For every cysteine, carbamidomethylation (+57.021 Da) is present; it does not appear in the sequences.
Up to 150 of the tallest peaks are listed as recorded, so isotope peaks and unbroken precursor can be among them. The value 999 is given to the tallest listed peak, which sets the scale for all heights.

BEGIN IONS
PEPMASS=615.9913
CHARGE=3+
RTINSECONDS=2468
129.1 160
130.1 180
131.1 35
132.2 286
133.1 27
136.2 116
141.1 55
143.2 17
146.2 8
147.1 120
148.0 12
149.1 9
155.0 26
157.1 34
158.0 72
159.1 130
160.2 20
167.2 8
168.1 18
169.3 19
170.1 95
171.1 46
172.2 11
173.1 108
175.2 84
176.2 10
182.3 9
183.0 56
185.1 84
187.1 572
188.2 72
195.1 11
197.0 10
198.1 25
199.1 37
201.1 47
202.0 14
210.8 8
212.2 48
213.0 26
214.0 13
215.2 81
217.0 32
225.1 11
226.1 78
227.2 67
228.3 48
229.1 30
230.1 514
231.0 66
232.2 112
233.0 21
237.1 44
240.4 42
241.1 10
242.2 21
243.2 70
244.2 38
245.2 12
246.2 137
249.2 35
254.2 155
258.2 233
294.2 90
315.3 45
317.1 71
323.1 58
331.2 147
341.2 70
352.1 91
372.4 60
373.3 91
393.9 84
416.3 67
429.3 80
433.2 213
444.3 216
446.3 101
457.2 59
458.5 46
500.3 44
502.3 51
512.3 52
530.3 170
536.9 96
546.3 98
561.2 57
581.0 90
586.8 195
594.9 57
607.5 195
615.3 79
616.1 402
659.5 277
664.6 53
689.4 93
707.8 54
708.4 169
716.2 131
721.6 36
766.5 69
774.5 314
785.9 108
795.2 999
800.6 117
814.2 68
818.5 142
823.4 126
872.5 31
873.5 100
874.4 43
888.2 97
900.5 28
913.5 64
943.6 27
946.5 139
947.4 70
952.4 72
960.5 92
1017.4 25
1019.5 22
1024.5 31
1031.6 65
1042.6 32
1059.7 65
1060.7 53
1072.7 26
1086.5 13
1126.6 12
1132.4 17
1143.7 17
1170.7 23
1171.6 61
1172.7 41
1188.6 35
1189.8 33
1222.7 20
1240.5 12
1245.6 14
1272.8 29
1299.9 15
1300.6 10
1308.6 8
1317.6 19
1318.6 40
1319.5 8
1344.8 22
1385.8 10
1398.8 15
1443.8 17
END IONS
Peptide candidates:
* AWGTIEELKEKDEAVK [confident]
Modifications: none
Monoisotopic mass: 1844.9520 Da
Precursor mass error: +0.0 ppm
Explained intensity: 36%
Organism: Mycolicibacterium smegmatis
Neutral mass: 1844.952 Da
Order taken from the database: E13-A14
Fragment matches:
147.1: y1
246.2: y2
446.3: y4
561.2: y5
689.4: y6
818.5: y7
946.5: y8
1059.7: y9
530.3: y9^2
1188.6: y10
594.9: y10^2
659.5: y11^2
716.2: y12^2
766.5: y13^2
795.2: y14^2
888.2: y15^2
258.2: b2
315.3: b3
416.3: b4
900.5: b8
129.1: y1-H2O
130.1: y1-NH3
1042.6: y9-NH3
1170.7: y10-H2O
230.1: a2
429.3: y4-NH3 or b11^3
159.1: imm W
947.4: y8+i
1060.7: y9+i
1189.8: y10+i

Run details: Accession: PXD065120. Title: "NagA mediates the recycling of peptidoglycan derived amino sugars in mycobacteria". The sample was obtained from Mycolicibacterium smegmatis. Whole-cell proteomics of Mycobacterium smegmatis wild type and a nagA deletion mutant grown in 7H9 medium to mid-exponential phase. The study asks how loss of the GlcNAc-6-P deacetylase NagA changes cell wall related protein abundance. Recorded for this sample: material: whole cells; medium: Middlebrook 7H9; time: mid-exponential phase (OD600 0.8); genotype: wild type. Digestion was done with trypsin. Spectrometer: Orbitrap Fusion. Low-resolution MS/MS; allow 0.5 m/z on fragment masses.